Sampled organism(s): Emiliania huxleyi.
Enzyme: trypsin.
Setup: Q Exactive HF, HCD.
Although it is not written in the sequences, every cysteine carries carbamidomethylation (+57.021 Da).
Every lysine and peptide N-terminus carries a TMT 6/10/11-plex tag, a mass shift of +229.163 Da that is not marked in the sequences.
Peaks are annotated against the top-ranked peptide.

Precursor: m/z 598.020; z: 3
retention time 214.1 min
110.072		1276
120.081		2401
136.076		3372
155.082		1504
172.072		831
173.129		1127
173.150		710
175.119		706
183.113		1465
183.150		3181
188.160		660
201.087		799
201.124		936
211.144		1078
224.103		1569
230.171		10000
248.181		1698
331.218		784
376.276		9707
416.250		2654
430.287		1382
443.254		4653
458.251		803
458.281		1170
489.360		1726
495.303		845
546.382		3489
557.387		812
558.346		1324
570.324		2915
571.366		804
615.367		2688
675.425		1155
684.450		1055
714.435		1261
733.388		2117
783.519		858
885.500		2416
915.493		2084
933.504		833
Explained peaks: 376.276 y1, 489.360 y2, 546.382 y3, 675.425 y4, 416.250 b1, 570.324 b3, 733.388 b4, 933.504 b6, 915.493 b6-H2O, 136.076 immonium Y, 230.171 whole tag
Ranked matches: {"WPGYLSLAEGIK": 0.99}
Elemental formula: C80[13C]8H136N16[15N]2O21
Calculated monoisotopic mass: 1791.0337 Da
Precursor neutral mass: 1791.038 Da
Stretches of unproven order: P2-G3, L5-S6, L7-A8